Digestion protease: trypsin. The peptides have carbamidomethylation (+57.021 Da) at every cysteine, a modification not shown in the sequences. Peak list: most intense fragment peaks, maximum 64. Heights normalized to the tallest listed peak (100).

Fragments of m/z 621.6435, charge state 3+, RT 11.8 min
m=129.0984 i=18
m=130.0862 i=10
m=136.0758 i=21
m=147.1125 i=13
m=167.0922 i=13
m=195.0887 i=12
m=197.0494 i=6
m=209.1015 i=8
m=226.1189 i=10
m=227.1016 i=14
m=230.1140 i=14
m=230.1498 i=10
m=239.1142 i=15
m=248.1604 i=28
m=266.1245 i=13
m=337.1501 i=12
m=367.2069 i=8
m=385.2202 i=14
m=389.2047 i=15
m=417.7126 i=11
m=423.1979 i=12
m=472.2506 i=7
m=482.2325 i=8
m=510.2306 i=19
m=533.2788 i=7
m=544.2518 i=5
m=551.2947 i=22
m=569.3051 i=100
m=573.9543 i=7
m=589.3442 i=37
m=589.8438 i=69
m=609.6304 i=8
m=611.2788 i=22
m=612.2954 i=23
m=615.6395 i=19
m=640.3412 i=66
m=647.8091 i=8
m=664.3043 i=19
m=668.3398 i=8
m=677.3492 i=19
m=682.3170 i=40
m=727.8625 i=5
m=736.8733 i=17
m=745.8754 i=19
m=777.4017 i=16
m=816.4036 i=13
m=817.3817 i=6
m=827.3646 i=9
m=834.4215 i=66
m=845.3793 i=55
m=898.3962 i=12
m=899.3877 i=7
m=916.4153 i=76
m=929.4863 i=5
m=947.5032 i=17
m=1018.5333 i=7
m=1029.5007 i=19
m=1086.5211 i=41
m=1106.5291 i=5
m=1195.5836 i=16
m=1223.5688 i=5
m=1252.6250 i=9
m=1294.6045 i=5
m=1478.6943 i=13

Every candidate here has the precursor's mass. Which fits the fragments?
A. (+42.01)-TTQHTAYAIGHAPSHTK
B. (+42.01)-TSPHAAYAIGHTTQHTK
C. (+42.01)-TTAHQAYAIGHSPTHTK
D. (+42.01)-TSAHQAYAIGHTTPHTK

A fits best. Matched b and y ions per candidate: 28 for A, 4 for B, 4 for C and 4 for D.

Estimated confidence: 99%
Annotation: 147.1125: y1; 248.1604: y2; 385.2202: y3; 472.2506: y4; 569.3051: y5; 640.3412: y6; 777.4017: y7; 389.2047: y7(2+); 834.4215: y8; 417.7126: y8(2+); 947.5032: y9; 1018.5333: y10; 1252.6250: y12; 677.3492: y13(2+); 745.8754: y14(2+); 573.9543: y16(3+); 510.2306: b4; 611.2788: b5; 682.3170: b6; 845.3793: b7; 423.1979: b7(2+); 916.4153: b8; 1029.5007: b9; 1086.5211: b10; 1223.5688: b11; 612.2954: b11(2+); 1294.6045: b12; 647.8091: b12(2+); 1478.6943: b14; 130.0862: y1-NH3; 230.1498: y2-H2O; 367.2069: y3-H2O; 551.2947: y5-H2O; 816.4036: y8-H2O; 929.4863: y9-H2O; 668.3398: y13-H2O(2+); 736.8733: y14-H2O(2+); 227.1016: b2-H2O; 664.3043: b6-H2O; 827.3646: b7-H2O; 898.3962: b8-H2O; 899.3877: b8-NH3; 482.2325: a4; 817.3817: a7; 1195.5836: a11; 615.6395: p-H2O(3+); 167.0922: internal GH-CO; 195.0887: internal GH; 209.1015: internal HA; 230.1140: internal TQ; 239.1142: internal HT; 266.1245: internal QH; 136.0758: Imm-Y